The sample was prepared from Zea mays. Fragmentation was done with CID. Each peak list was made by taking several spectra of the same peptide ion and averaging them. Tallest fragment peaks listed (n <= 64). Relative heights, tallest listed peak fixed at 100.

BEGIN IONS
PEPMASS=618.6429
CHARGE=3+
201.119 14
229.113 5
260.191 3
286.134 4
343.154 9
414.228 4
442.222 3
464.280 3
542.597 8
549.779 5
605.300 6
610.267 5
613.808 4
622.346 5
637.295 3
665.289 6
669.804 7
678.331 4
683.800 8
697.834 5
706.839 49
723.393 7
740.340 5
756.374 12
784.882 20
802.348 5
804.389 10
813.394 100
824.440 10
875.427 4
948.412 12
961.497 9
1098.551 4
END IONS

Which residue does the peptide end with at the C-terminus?
Lysine (K)

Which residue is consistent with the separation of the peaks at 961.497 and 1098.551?
A residue mass of 137.059, that of histidine (H), matches the observed gap of 137.054.

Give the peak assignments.
201.119 a(2), 229.113 b(2), 260.191 y(2), 286.134 b(3), 343.154 b(4), 414.228 a(5), 442.222 b(5), 464.280 y(4), 542.597 y(16)^3, 549.779 y(10)^2, 605.300 y(11)-17^2, 613.808 y(11)^2, 622.346 y(6), 678.331 y(12)^2, 697.834 y(13)-18^2, 706.839 y(13)^2, 723.393 y(7), 756.374 y(14)^2, 784.882 y(15)^2, 804.389 y(16)-18^2, 813.394 y(16)^2, 824.440 y(8), 961.497 y(9), 1098.551 y(10)

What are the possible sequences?
DLGGVGEQHHTTGTGFIK (confidence 99%)